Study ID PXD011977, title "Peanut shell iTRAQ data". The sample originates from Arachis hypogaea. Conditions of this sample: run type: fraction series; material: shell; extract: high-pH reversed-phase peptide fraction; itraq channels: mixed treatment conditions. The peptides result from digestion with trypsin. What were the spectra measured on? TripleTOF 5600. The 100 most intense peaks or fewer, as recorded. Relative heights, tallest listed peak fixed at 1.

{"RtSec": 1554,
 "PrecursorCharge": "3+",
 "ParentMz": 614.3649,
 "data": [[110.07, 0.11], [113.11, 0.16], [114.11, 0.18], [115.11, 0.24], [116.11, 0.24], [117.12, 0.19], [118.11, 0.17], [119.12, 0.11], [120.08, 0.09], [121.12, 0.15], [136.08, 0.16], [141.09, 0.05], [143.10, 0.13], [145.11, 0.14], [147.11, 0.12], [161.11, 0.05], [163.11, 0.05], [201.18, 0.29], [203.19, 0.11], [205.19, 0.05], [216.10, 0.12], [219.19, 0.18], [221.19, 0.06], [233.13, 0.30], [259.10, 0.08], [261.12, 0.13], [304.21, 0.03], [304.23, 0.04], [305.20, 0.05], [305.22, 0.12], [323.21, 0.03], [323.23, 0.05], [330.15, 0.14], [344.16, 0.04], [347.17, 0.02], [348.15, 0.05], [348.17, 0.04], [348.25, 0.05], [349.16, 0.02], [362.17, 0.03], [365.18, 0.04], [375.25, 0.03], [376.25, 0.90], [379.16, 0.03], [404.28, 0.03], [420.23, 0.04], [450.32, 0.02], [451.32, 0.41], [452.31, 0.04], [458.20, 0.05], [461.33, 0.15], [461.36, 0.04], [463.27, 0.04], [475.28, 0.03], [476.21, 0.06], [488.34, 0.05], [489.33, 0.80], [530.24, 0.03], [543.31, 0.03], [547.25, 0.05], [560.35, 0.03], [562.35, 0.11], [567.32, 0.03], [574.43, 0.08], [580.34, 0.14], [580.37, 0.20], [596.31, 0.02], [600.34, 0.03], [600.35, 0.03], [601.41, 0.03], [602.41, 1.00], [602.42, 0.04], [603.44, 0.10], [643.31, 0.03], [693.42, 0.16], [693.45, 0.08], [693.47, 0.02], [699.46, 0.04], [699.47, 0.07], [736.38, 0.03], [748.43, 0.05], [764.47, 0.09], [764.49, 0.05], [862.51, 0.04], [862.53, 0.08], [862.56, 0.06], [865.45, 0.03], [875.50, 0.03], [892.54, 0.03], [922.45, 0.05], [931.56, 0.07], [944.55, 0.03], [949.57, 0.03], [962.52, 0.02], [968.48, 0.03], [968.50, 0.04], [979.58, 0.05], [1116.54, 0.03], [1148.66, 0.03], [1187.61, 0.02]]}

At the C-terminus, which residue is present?
The residue is lysine (K).

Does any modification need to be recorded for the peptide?
Affirmative: an iTRAQ 8-plex tag on the N-terminus and an iTRAQ 8-plex tag on K11.

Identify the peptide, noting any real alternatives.
(itraq8)-AILPYSQALEK(itraq8)
Confidence: near certain

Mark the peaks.
451.32 y1, 580.37 y2, 693.45 y3, 764.49 y4, 892.54 y5, 979.58 y6, 376.25 b1, 489.33 b2, 602.42 b3, 699.47 b4, 862.53 b5, 949.57 b6, 1148.66 b8, 562.35 y2-H2O, 875.50 y5-NH3, 931.56 b6-H2O, 461.33 a2, 574.43 a3, 330.15 int PYS-H2O, 348.15 int PYS, 476.21 int PYSQ, 547.25 int PYSQA, 136.08 imm Y, 113.11 reporter ion, 114.11 reporter ion, 115.11 reporter ion, 116.11 reporter ion, 117.12 reporter ion, 118.11 reporter ion, 119.12 reporter ion

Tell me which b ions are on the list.
b1, b2, b3, b4, b5, b6 and b8.

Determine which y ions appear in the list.
y1, y2, y3, y4, y5 and y6.